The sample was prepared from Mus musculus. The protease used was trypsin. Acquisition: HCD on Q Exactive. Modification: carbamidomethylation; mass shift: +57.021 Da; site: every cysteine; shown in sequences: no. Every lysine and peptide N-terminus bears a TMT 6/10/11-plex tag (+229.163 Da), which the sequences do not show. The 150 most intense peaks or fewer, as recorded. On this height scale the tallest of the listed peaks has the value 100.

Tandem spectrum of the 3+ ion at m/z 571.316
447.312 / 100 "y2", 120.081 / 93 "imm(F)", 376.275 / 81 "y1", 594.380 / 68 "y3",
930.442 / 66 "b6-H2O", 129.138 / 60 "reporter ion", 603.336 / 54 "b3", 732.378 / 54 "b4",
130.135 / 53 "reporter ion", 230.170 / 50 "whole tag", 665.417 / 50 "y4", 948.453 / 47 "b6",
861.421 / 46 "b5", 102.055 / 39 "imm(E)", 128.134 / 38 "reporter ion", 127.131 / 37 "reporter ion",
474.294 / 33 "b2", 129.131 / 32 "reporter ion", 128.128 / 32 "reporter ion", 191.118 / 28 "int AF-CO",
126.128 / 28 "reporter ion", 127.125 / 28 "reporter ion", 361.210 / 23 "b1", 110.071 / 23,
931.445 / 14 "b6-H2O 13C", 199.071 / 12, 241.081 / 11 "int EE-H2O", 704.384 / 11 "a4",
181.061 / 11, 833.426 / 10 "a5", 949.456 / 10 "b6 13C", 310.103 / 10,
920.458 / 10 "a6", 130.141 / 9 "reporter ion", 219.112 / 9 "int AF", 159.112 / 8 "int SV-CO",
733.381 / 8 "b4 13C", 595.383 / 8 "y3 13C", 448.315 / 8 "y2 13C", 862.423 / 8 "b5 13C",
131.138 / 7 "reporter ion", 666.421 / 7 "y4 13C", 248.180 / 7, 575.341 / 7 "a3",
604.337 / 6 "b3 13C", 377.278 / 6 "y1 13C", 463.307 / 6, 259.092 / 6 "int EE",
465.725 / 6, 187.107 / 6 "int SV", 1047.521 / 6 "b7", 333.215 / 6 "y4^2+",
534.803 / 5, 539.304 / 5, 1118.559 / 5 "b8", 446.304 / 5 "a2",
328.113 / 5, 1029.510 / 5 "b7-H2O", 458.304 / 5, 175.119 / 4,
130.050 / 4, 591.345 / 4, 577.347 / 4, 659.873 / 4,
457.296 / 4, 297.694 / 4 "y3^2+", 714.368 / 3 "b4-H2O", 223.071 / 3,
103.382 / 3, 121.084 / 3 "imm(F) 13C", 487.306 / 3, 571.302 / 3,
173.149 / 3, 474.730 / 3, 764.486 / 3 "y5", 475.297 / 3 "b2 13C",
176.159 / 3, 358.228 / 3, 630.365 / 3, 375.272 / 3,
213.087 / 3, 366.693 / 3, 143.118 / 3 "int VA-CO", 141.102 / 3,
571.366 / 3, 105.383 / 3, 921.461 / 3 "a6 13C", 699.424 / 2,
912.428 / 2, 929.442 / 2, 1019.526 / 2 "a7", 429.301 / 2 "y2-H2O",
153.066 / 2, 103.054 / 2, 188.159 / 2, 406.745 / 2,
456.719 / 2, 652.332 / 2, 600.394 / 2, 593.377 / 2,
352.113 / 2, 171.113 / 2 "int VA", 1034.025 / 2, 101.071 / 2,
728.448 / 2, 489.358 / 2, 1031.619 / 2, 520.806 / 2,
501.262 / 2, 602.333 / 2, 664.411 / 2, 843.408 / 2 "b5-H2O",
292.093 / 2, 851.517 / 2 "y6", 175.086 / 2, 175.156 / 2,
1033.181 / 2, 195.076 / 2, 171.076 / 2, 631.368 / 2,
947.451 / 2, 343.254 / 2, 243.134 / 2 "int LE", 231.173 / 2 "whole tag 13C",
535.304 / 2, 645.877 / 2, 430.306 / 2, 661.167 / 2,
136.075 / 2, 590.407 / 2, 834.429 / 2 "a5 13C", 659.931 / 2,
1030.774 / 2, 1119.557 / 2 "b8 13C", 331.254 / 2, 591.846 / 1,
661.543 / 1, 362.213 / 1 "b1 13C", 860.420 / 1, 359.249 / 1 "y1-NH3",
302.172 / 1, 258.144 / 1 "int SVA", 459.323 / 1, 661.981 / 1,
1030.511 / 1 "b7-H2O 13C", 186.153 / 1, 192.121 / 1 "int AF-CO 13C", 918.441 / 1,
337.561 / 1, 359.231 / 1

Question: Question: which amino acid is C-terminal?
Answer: K, lysine.

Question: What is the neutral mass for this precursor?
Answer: 1710.926 Da [(m/z − 1.00728) × 3].

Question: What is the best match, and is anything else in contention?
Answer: MLEEESVAFAK - 99%